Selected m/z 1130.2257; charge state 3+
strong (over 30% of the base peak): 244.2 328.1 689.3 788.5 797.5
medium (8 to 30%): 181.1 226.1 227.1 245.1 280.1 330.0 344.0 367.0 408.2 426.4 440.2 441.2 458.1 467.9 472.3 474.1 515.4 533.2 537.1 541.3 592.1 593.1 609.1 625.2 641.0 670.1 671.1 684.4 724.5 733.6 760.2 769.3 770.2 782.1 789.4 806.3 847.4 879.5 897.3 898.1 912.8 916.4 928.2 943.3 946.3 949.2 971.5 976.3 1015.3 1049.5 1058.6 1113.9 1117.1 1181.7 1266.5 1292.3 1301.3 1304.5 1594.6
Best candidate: LESMMMTIDGAGTGAASAVPETPLQ[Deamidated]EDILAVLR
Est. probability: 25%
Other contenders: LESMMMTIDGAGTGAASAVPETPLQEDILAVLR via the M+1 peak, probability 5%
The extra dalton could be deamidation or an isotope peak.
Neutral mass: 3387.655 Da
What each peak is (top candidate): b3 = 330.0 | y4-18 = 440.2 | y4-17 = 441.2 | y4 = 458.1 | b5 = 592.1 | y6 = 684.4 | b16-18^2+ = 760.2 | b16^2+ = 769.3 | y14^2+ = 797.5 | y15^2+ = 847.4 | y8 = 928.2 | b20^2+ = 946.3 | y14 = 1594.6

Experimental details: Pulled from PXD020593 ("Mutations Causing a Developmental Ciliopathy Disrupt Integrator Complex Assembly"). Species listed for the study: Drosophila melanogaster and Homo sapiens. Sample conditions: strain: S2. Proteolysis was carried out with trypsin. Instrument of acquisition: Orbitrap Fusion. Fragment m/z values are accurate only to about 0.5.